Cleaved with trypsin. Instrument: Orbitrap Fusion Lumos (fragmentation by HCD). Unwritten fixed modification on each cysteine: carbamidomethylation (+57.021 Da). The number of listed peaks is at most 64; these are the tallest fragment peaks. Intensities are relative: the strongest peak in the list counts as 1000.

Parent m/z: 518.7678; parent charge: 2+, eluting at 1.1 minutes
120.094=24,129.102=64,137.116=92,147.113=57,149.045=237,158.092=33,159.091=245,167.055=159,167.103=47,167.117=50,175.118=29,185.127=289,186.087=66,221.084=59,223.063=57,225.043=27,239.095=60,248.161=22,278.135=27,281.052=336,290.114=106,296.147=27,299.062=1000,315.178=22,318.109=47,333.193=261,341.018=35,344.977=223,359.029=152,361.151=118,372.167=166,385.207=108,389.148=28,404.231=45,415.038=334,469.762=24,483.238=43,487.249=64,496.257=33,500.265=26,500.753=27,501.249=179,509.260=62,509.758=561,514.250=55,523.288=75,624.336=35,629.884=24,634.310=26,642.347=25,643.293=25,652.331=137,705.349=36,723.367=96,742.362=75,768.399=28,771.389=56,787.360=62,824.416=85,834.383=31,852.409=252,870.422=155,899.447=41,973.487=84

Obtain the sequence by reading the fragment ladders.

The precursor at m/z 518.7678, charge 2+, has a neutral mass of 1035.521 Da.

Take water plus a proton (19.018) as the start and read the y series from the C-terminus:
y1 185.127: +166.109 = R(+10.01)
y3 385.207: +200.080 = a gap consistent with A + E
y4 514.250: +129.043 = E
y5 643.293: +129.043 = E
y6 742.362: +99.069 = V
y7 870.422: +128.060 = Q
Last y -> MH+ (whole peptide): 166.11 = R(+10.01)

b series, read from the N-terminus, starting from a proton (1.007):
b 523.288: +522.281 = an unassigned stretch
b 652.331: +129.043 = E
b 723.367: +71.036 = A
b 852.409: +129.042 = E
MH+ less water exceeds the last b ion by 166.11, corresponding to R(+10.01)

The peptide assignment is R(+10.01)QVEEAER(+10.01), for which the calculated mass is 1035.521 Da.

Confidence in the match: 99%
Labelled peaks: 185.127 = y1; 385.207 = y3; 514.250 = y4; 643.293 = y5; 742.362 = y6; 870.422 = y7; 523.288 = b4; 652.331 = b5; 723.367 = b6; 852.409 = b7; 167.117 = y1-H2O; 624.336 = a5; 824.416 = a7